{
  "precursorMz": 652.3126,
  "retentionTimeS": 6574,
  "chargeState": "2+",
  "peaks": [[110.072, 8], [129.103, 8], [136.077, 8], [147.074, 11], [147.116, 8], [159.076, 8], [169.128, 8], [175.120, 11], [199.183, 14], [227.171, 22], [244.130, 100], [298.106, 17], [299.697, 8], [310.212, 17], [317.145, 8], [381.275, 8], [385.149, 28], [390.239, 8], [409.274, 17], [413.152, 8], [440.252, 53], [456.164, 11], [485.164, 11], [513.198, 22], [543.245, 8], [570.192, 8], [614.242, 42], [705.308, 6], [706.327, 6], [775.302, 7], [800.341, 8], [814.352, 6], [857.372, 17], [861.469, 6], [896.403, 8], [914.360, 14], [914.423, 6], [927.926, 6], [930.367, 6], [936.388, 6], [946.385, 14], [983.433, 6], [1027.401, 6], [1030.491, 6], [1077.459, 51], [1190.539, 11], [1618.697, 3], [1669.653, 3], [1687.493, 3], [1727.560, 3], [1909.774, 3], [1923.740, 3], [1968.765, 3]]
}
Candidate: IIYGGSVTGASC(+47.98)K [fairly high]
Mods: trioxidation on C12; Chemical formula: C54H90N14O21S; Calculated monoisotopic mass: 1302.6126 Da; Bonds covered: 8 of 12; Order taken from the database: S6-V7, G9-S11, C12-K13
Ions assigned:
mz,ion
129.103,y1-H2O
136.077,immonium Y
199.183,a2
227.171,b2
244.130,internal GSV
298.106,y2
317.145,internal TGAS
390.239,b3
513.198,y5
614.242,y6
800.341,y8
857.372,y9
1077.459,y11
1190.539,y12

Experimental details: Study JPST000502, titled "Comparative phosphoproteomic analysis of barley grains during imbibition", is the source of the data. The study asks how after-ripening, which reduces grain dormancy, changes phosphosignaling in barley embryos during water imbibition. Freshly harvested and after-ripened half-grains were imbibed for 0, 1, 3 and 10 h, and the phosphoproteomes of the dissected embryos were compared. Experimental condition: organism: Hordeum vulgare; strain: Golden Promise; material: embryo; extract: phosphopeptide enrichment (HAMMOC, titania). Digestion of the proteins employed trypsin. The spectra were recorded on TripleTOF 5600.